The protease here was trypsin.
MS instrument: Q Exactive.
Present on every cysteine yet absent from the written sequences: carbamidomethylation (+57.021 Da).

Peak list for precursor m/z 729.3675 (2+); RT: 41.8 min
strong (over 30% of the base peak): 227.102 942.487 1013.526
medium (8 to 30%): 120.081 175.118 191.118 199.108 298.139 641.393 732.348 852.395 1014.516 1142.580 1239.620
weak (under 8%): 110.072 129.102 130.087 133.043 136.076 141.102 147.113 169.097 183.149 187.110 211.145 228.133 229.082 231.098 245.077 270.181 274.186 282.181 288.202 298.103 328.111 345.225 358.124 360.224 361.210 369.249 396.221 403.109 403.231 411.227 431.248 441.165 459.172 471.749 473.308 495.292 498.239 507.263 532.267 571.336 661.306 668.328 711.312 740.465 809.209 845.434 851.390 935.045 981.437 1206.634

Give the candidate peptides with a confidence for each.
AFPEAPIAEEEVR, 0.99

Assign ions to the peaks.
120.081 -> immonium F, 141.102 -> int. AP-CO, 169.097 -> int. AP, 175.118 -> y1, 183.149 -> int. PI-CO, 191.118 -> a2, 199.108 -> int. PE-CO, 211.145 -> int. PI, 227.102 -> int. PE, 274.186 -> y2, 282.181 -> int. API, 298.139 -> int. PEA, 403.231 -> y3, 459.172 -> int. AEEE, 471.749 -> y8 2+, 498.239 -> b5-H2O, 507.263 -> y9 2+, 532.267 -> y4, 661.306 -> y5, 732.348 -> y6, 845.434 -> y7, 942.487 -> y8, 1013.526 -> y9, 1142.580 -> y10, 1239.620 -> y11

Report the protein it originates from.
Succinate--CoA ligase [GDP-forming] subunit beta, mitochondrial (LOC725169, A0A7M7L8V2), residues 409 to 421.